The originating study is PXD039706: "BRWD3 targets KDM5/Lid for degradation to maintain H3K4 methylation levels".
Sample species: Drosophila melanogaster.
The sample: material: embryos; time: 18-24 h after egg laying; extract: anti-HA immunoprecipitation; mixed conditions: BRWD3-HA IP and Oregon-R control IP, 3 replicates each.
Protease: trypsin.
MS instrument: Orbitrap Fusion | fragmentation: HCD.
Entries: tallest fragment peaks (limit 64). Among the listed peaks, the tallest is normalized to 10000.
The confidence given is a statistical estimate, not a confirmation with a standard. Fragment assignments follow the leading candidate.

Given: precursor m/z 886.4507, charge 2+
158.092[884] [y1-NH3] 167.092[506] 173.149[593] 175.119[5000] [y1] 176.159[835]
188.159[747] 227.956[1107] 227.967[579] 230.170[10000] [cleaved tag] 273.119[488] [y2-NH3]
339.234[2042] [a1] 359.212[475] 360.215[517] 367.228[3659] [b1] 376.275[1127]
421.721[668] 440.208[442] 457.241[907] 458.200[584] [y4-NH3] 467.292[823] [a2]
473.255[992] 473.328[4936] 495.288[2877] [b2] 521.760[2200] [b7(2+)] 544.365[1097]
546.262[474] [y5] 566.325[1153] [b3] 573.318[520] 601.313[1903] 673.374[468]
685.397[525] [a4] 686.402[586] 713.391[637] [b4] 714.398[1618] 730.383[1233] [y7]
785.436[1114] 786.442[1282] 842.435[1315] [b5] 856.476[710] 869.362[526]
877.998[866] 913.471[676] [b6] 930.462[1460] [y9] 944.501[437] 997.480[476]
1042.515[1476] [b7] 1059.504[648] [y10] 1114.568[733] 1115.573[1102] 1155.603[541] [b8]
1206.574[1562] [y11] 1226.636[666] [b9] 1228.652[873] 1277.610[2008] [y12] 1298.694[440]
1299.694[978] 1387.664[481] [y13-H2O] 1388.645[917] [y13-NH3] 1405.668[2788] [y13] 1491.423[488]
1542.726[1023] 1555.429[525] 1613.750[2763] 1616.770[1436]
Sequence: [+229.1629]-HQAFEAELAANADR
ID confidence: confident, 99%
Other contenders: nothing close
Mods: a TMT 6/10/11-plex tag on the N-terminus; Calculated monoisotopic mass: 1770.8852 Da; Precursor mass error: +0.9 ppm; Explained intensity: 56%; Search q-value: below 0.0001; From protein: Spectrin alpha chain (alpha-Spec, P13395); Organism: Drosophila melanogaster; Measured neutral mass: 1770.887 Da; Order not shown by the fragments: A10-D13